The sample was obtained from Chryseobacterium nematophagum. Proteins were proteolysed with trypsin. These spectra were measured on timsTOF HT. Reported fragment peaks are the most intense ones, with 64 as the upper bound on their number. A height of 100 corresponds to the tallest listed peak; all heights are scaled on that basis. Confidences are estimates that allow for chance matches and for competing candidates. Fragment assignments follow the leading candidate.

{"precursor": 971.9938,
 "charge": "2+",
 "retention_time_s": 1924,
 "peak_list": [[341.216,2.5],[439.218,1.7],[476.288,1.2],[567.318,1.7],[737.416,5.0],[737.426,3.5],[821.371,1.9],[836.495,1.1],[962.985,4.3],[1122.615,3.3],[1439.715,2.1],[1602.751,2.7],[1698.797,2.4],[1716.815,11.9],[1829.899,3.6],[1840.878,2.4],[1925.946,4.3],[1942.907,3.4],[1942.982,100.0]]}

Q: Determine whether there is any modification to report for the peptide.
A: Yes, it carries deamidation on N6.

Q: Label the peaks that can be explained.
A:
ion	m/z
prec	1942.98
y15	1716.82
y6	737.42
prec-H2O^2+	962.99
y16	1829.90
y10	1122.62
y14	1602.75
b3	341.22
y15-H2O	1698.80
y13	1439.72
b7	821.37
y3	439.22
y4	567.32
y7	836.50

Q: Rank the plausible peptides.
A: IINYSN(deam)DGTQVGLKEYK [probable, 90%]

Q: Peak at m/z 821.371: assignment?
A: m/z 821.371 corresponds to b7, i.e. the first 7 residues (IINYSND), charge 1+.